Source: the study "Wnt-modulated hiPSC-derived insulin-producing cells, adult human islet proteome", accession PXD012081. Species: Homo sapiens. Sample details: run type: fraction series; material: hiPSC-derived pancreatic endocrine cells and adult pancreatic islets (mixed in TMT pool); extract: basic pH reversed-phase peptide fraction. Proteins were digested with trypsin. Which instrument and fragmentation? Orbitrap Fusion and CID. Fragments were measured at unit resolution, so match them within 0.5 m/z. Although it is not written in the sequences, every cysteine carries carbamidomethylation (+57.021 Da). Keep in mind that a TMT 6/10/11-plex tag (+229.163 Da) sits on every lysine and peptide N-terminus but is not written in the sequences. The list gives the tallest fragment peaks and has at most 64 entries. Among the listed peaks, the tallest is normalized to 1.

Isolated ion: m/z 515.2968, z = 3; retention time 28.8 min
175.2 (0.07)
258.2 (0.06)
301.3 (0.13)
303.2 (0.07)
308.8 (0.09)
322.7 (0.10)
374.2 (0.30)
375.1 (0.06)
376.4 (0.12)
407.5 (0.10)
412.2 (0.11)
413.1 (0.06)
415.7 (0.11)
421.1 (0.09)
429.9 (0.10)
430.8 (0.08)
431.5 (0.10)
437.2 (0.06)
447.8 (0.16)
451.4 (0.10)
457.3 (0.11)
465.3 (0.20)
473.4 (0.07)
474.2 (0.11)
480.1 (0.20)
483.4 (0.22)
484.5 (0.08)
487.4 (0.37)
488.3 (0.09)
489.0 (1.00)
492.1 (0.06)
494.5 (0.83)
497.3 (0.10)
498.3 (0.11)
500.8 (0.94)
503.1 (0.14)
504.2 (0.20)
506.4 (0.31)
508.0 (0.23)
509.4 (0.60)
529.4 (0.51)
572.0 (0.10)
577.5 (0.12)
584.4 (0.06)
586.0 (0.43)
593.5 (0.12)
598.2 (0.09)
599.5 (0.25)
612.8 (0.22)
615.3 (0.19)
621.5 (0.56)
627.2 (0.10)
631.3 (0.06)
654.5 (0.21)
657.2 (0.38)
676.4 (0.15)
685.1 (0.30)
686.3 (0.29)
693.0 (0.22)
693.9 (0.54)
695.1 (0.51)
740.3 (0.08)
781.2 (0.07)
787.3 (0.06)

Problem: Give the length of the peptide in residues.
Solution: 12 residues.

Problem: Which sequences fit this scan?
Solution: ERELTAQIAAGR
Estimated confidence: 99%

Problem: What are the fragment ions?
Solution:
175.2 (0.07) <y1>
258.2 (0.06) <b2++>
301.3 (0.13) <unknown>
303.2 (0.07) <y3>
308.8 (0.09) <unknown>
322.7 (0.10) <b3++>
374.2 (0.30) <y4>
375.1 (0.06) <y4 isotope>
376.4 (0.12) <unknown>
407.5 (0.10) <unknown>
412.2 (0.11) <unknown>
413.1 (0.06) <unknown>
415.7 (0.11) <unknown>
421.1 (0.09) <unknown>
429.9 (0.10) <b5++>
430.8 (0.08) <unknown>
431.5 (0.10) <unknown>
437.2 (0.06) <unknown>
447.8 (0.16) <unknown>
451.4 (0.10) <unknown>
457.3 (0.11) <unknown>
465.3 (0.20) <b6++>
473.4 (0.07) <unknown>
474.2 (0.11) <unknown>
480.1 (0.20) <unknown>
483.4 (0.22) <unknown>
484.5 (0.08) <unknown>
487.4 (0.37) <y5>
488.3 (0.09) <y5 isotope>
489.0 (1.00) <unknown>
492.1 (0.06) <unknown>
494.5 (0.83) <unknown>
497.3 (0.10) <b2-H2O>
498.3 (0.11) <b2-NH3>
500.8 (0.94) <unknown>
503.1 (0.14) <unknown>
504.2 (0.20) <unknown>
506.4 (0.31) <unknown>
508.0 (0.23) <unknown>
509.4 (0.60) <p-H2O+++>
529.4 (0.51) <b7++>
572.0 (0.10) <unknown>
577.5 (0.12) <unknown>
584.4 (0.06) <y11-H2O++>
586.0 (0.43) <b8++>
593.5 (0.12) <y11++>
598.2 (0.09) <unknown>
599.5 (0.25) <unknown>
612.8 (0.22) <unknown>
615.3 (0.19) <y6>
621.5 (0.56) <b9++>
627.2 (0.10) <b3-NH3>
631.3 (0.06) <unknown>
654.5 (0.21) <unknown>
657.2 (0.38) <b10++>
676.4 (0.15) <unknown>
685.1 (0.30) <unknown>
686.3 (0.29) <unknown>
693.0 (0.22) <unknown>
693.9 (0.54) <unknown>
695.1 (0.51) <unknown>
740.3 (0.08) <b4-NH3>
781.2 (0.07) <unknown>
787.3 (0.06) <y8>

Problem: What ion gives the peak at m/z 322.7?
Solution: The peak at m/z 322.7 belongs to b3++, i.e. the first 3 residues (ERE), charge 2+.

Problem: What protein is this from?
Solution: ATP-binding cassette sub-family F member 3 (ABCF3, Q9NUQ8), residues 268 to 279.

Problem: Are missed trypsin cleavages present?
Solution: The sequence shows 1: after R2.